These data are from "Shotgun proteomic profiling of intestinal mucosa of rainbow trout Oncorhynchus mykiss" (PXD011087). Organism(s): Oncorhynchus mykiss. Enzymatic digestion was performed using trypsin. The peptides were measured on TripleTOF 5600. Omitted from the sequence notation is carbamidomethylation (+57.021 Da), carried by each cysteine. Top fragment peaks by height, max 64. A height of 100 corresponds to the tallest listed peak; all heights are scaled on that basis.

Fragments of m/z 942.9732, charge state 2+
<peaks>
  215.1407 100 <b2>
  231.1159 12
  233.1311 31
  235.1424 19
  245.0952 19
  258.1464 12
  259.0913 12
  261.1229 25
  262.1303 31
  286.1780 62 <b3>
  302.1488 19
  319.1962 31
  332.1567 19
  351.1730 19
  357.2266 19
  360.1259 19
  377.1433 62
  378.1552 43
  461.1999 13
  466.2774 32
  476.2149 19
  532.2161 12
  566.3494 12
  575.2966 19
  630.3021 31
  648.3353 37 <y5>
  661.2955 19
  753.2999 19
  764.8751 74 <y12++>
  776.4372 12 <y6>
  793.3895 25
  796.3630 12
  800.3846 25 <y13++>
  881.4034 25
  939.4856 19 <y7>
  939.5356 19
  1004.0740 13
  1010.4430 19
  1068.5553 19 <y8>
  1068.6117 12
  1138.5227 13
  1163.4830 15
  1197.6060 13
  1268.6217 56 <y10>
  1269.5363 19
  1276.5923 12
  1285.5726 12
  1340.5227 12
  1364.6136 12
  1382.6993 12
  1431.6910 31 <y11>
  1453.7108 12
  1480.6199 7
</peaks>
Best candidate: TLAAPYAEEYKEQMIK
Certainty: 99%
Molecular formula: C85H133N19O27S | Calculated mass: 1883.9339 Da | Bond coverage: 9 of 15 | Precursor neutral mass: 1883.932 Da | Order not shown by the fragments: T1-L2, A7-E8, E12-K16